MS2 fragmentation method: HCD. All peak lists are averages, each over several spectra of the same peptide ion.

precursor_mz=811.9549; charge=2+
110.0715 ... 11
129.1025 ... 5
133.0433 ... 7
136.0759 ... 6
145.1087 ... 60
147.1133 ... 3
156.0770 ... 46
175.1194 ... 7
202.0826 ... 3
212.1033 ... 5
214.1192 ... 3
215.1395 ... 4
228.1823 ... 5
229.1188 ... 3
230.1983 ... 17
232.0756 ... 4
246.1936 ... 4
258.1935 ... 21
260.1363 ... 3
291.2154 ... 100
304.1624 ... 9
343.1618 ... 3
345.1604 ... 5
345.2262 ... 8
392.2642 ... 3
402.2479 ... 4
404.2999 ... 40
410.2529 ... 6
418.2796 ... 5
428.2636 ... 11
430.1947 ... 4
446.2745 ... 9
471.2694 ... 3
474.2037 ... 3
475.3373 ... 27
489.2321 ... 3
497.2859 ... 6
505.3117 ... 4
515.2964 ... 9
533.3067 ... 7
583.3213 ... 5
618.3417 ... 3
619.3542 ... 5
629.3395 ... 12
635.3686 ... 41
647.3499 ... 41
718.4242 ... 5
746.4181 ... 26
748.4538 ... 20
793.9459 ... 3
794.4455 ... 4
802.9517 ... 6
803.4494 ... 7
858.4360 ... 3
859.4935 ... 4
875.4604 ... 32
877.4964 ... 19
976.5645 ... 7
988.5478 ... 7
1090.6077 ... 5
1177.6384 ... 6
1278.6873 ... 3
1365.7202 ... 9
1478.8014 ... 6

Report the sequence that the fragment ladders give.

The precursor ion at m/z 811.9549 carries charge 2+, so its neutral mass is 1621.895 Da.

y series, C-terminal residue first, counted from water plus a proton (19.018):
y1 291.2154: +272.1976 = K(+144.10)
y2 404.2999: +113.0845 = L/I
y3 475.3373: +71.0374 = A
y? 635.3686: +160.0313 = a gap that may be C + G (this step gives no order)
y? 748.4538: +113.0852 = L/I
y? 877.4964: +129.0426 = E
y? 976.5645: +99.0681 = V
y? 1090.6077: +114.0432 = N
y? 1177.6384: +87.0307 = S
y? 1278.6873: +101.0489 = T
y? 1365.7202: +87.0329 = S
Delta (MH+ - last y): 257.18 = L/I with the terminal +144.10

In the b series, reading runs from the N-terminus and begins at a proton (1.007):
b1 258.1935: +257.1862 = L/I with the terminal +144.10
b2 345.2262: +87.0327 = S
b3 446.2745: +101.0483 = T
b4 533.3067: +87.0322 = S
b5 647.3499: +114.0432 = N
b6 746.4181: +99.0682 = V
b7 875.4604: +129.0423 = E
b8 988.5478: +113.0874 = L/I

Together the steps give [iTRAQ4plex]-LSTSNVEL(160.0313 Da)ALK[iTRAQ4plex], with each open stretch written as its mass. L stands for leucine or isoleucine, which have the same mass.

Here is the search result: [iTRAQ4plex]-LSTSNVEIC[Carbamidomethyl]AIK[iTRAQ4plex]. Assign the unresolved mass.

160.0313 = C[Carbamidomethyl] (calculated 160.031)
Whole peptide: calculated 1621.895 Da, measured 1621.895.

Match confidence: firm
Peak assignments: 291.2154: y1+ | 145.1087: intact tag | 635.3686: y4+ | 647.3499: b5+ | 404.2999: y2+ | 875.4604: b7+ | 475.3373: y3+ | 746.4181: b6+ | 258.1935: b1+ | 748.4538: y5+ | 877.4964: y6+ | 230.1983: a1+ | 629.3395: b5-H2O+ | 428.2636: b3-H2O+ | 515.2964: b4-H2O+ | 1365.7202: y11+ | 446.2745: b3+ | 345.2262: b2+ | 133.0433: imm(C(cam)) | 533.3067: b4+ | 988.5478: b8+ | 803.4494: parent-NH3++ | 976.5645: y7+ | 802.9517: parent-H2O++ | 1177.6384: y9+ | 718.4242: a6+ | 619.3542: a5+ | 345.1604: IC[Carbamidomethyl]A internal | 1090.6077: y8+ | 418.2796: a3+ | 430.1947: SNVE internal | 232.0756: C[Carbamidomethyl]A internal | 505.3117: a4+ | 858.4360: b7-NH3+ | 343.1618: NVE internal | 474.2037: EIC[Carbamidomethyl]A internal | 202.0826: SN internal | 618.3417: y4-NH3+ | 1278.6873: y10+ | 214.1192: NV internal | 229.1188: VE internal